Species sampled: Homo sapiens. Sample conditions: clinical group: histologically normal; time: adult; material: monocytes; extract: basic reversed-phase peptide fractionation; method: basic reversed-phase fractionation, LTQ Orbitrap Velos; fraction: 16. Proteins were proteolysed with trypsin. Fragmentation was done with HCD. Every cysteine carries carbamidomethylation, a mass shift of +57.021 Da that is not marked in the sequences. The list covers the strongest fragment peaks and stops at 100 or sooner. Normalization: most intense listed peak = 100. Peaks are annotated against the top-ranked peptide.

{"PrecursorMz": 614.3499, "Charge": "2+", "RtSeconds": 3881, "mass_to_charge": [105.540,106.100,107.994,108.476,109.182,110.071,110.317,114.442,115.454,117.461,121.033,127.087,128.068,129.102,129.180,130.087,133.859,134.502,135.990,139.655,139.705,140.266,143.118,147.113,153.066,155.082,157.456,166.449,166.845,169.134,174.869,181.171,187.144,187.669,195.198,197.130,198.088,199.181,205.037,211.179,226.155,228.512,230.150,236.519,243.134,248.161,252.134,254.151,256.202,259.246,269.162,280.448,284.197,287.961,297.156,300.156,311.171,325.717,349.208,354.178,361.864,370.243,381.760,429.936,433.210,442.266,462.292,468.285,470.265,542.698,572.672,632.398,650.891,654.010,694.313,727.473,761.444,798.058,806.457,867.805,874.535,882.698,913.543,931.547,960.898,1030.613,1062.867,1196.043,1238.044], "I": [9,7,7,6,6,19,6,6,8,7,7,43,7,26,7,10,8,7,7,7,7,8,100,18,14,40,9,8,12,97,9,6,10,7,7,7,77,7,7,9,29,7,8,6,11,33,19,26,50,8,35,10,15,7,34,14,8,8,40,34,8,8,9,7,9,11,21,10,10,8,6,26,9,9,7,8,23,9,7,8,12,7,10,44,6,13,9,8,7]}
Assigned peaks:
y1-H2O	129.102
y1-NH3	130.087
y1	147.113
b2	198.088
y2-H2O	230.150
y2	248.161
int. PVG	254.151
a3	269.162
int. GLL	284.197
b3	297.156
int. GLE	300.156
y3	349.208
b4	354.178
y4	462.292
y6	632.398
y7	761.444
y9-H2O	913.543
y9	931.547
y10	1030.613
Proposed sequence: (carb)-GPVGLEGLLTTK
Certainty: 99%
Modified residues: carbamylation on the N-terminus
Elemental formula: C54H94N14O18
Calculated mass: 1226.6871 Da
Backbone bonds with an ion: 9 of 11
Protein's organism: Homo sapiens
Neutral mass: 1226.685 Da
Residues whose order the peaks leave open: G1-P2, G7-L8